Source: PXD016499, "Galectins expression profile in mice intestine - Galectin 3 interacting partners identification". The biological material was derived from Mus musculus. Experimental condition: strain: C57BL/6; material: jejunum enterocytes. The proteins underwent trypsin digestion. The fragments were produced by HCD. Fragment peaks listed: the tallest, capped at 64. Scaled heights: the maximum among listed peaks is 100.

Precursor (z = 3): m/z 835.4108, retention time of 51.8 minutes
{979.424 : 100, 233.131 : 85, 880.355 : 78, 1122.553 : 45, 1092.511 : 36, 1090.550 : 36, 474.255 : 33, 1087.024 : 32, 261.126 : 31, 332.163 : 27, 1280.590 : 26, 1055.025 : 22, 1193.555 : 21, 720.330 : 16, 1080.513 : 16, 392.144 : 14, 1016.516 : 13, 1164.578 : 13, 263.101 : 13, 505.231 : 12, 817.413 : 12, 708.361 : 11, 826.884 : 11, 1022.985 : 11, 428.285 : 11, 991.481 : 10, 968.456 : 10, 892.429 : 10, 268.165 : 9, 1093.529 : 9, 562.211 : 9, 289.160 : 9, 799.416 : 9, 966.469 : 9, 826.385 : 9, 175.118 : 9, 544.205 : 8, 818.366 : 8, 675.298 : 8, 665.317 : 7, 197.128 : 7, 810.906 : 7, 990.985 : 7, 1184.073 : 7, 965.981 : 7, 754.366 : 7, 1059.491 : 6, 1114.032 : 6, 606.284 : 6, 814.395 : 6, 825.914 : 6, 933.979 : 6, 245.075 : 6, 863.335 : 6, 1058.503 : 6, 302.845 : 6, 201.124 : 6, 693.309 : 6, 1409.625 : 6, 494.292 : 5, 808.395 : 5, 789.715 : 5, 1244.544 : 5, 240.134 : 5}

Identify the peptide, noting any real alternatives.
M[+15.9949]IAGANFYIVGRDPAGM[+15.9949]PHPETK, confident, 99%

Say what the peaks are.
197.13 b2-CH4SO, 233.13 a2, 261.13 b2, 268.17 b3-CH4SO, 332.16 b3, 474.26 y4, 708.36 y6, 754.37 y14²⁺, 810.91 y15²⁺, 892.43 y16²⁺, 933.98 y17-CH4SO²⁺, 965.98 y17²⁺, 1016.52 y10-CH4SO, 1022.99 y18²⁺, 1055.03 y20-CH4SO²⁺, 1058.50 y19²⁺, 1080.51 y10, 1087.02 y20²⁺, 1090.55 y21-CH4SO²⁺, 1114.03 y21-NH3²⁺, 1122.55 y21²⁺
Further peaks fit a co-eluting peptide: FDESTIVC[+57.0215]NTSEGGR/2 at m/z 836.37, with 175.12 y1, 263.10 b2, 289.16 y3, 392.14 b3, 505.23 y5, 606.28 y6, 693.31 b6, 880.36 y8, 979.42 y9, 1092.51 y10, 1193.56 y11, 1280.59 y12, 1409.63 y13